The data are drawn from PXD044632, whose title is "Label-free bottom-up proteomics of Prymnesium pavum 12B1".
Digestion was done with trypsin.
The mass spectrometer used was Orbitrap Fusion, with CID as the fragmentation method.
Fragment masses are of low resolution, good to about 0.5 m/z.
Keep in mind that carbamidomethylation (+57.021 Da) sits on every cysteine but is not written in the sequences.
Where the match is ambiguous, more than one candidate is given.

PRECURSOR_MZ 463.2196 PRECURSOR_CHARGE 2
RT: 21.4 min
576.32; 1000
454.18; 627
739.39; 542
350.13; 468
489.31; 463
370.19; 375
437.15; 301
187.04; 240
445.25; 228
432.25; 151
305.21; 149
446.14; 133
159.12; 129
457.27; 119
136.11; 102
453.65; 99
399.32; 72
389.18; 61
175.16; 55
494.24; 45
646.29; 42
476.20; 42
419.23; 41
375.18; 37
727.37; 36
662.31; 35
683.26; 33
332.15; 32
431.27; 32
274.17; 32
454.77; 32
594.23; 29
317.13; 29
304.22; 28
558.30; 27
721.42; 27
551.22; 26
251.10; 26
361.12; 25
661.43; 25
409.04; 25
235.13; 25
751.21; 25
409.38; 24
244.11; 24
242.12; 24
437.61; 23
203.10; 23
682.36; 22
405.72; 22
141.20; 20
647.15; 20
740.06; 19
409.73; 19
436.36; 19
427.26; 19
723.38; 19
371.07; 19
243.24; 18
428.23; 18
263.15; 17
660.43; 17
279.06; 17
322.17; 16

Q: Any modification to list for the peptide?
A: Nope.

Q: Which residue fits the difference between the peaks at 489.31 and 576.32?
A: For a gap of 87.01, the match is serine (S), with residue mass 87.03.

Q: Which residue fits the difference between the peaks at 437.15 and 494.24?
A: Delta = 57.09; match: glycine (G) (residue mass 57.02).

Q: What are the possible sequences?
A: DAYSGGTVR - 99%

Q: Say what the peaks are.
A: 136.11: imm(Y); 159.12: a2; 175.16: y1; 187.04: b2; 274.17: y2; 322.17: a3; 332.15: b3-H2O; 350.13: b3; 370.19: y7 2+; 375.18: y3; 405.72: y8 2+; 419.23: b4-H2O; 432.25: y4; 437.15: b4; 454.18: p-H2O 2+; 476.20: b5-H2O; 489.31: y5; 494.24: b5; 551.22: b6; 558.30: y6-H2O; 576.32: y6; 721.42: y7-H2O; 739.39: y7

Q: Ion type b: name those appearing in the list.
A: b2, b3, b4, b5 and b6.

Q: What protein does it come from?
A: Proteasome subunit beta (AB1Y20_021105, A0AB34JJ72), residues 222 to 230.

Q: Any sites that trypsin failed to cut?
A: Count: 0.